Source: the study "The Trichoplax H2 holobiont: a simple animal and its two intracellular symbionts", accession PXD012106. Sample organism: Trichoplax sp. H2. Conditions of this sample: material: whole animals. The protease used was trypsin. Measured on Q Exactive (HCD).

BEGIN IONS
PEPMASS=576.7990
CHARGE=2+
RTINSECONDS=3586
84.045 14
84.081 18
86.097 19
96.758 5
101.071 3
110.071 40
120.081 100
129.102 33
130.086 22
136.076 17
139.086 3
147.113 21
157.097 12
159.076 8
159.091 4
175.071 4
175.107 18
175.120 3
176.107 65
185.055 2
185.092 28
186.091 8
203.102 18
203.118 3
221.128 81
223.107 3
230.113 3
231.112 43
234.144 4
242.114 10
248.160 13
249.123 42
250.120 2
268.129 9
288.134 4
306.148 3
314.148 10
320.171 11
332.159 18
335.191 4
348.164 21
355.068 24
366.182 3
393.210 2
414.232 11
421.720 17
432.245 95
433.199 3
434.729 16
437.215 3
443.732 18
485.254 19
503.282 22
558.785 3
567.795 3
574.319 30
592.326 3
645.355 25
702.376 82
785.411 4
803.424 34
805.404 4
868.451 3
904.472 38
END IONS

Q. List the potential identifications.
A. FTTTGAAAPSTK, 99%

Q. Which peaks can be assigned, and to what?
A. 147.113 [y1], 248.160 [y2], 335.191 [y3], 432.245 [y4], 503.282 [y5], 574.319 [y6], 645.355 [y7], 702.376 [y8], 803.424 [y9], 904.472 [y10], 249.123 [b2], 129.102 [y1-H2O], 130.086 [y1-NH3], 414.232 [y4-H2O], 785.411 [y9-H2O], 393.210 [y9-H2O(2+)], 443.732 [y10-H2O(2+)], 231.112 [b2-H2O], 332.159 [b3-H2O], 221.128 [a2], 567.795 [p-H2O(2+)], 157.097 [int(PS-CO)], 159.076 [int(TG)], 175.107 [int(TT-CO)], 185.092 [int(PS)], 203.102 [int(TT)], 230.113 [int(TGA)], 84.081 [immonium K-NH3], 120.081 [immonium F]

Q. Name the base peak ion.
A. The m/z 120.081 peak is immonium F, meaning the immonium ion of phenylalanine.